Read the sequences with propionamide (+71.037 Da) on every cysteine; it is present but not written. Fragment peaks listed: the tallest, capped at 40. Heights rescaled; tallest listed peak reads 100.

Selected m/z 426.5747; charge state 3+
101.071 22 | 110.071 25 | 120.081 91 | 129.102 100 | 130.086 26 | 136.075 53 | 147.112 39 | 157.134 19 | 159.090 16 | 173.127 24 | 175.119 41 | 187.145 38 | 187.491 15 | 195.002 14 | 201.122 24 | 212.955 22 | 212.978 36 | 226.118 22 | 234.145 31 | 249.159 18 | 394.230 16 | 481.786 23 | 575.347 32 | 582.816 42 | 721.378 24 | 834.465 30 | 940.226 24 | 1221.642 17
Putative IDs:
* LSDKLSTWISK, 99%
PTMs: none; Elemental formula: C58H96N14O18; Monoisotopic mass: 1276.7027 Da; Share of listed intensity explained: 43%; Cleavages seen: 7 of 10; Organism: Bos taurus; Stretches of unproven order: S6-I9
Ions assigned: {"y1-H2O+": 129.102, "y1-NH3+": 130.086, "y1+": 147.112, "imm W": 159.090, "a2+": 173.127, "b2+": 201.122, "y2+": 234.145, "y8++": 481.786, "y10++": 582.816, "y6+": 721.378, "y7+": 834.465}

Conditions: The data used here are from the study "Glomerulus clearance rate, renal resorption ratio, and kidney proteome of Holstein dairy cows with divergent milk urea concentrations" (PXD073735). The sample originates from Bos taurus. Recorded for this sample: strain: German Holstein; material: kidney cortex and medulla; medium: total mixed ration, 15% crude protein. Proteins were cut into peptides with trypsin. Instrument = Q Exactive HF.